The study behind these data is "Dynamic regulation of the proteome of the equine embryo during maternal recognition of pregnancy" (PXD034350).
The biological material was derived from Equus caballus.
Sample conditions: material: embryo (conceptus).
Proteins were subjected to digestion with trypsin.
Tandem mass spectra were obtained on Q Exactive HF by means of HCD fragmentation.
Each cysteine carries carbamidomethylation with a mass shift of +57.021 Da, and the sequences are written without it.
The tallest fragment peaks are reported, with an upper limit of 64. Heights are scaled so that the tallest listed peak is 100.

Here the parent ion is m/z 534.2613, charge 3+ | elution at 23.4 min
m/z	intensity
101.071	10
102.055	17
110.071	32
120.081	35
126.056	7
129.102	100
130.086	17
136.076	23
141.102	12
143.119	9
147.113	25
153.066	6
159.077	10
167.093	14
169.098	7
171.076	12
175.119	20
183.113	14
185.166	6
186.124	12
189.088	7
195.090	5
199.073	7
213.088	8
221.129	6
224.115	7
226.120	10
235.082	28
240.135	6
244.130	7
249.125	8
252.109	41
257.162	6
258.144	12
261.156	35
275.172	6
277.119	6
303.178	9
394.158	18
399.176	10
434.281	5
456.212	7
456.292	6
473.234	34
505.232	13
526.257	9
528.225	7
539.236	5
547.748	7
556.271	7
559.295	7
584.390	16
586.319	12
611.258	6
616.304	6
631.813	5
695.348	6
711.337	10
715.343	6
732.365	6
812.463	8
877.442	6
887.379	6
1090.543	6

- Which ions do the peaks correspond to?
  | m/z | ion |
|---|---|
| 147.113 | y1 +K |
| 261.156 | y2 +N |
| 473.234 | y4 +PD |
| 586.319 | y5 +L |
| 252.109 | b2 +NH |
| 399.176 | b3 +F |
| 528.225 | b4 +E |
| 129.102 | y1-H2O |
| 130.086 | y1-NH3 |
| 244.130 | y2-NH3 |
| 456.212 | y4-NH3 |
| 235.082 | b2-NH3 |
| 611.258 | b5-H2O |
| 224.115 | a2 |
| 102.055 | imm(E) |
| 110.071 | imm(H) |
| 120.081 | imm(F) |

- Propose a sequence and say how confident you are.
  1. NHFETNSGKLPDNK: 99%

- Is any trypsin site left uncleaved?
  No cut occurred after K9, so the count is 1.

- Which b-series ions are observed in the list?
  b2, b3 and b4.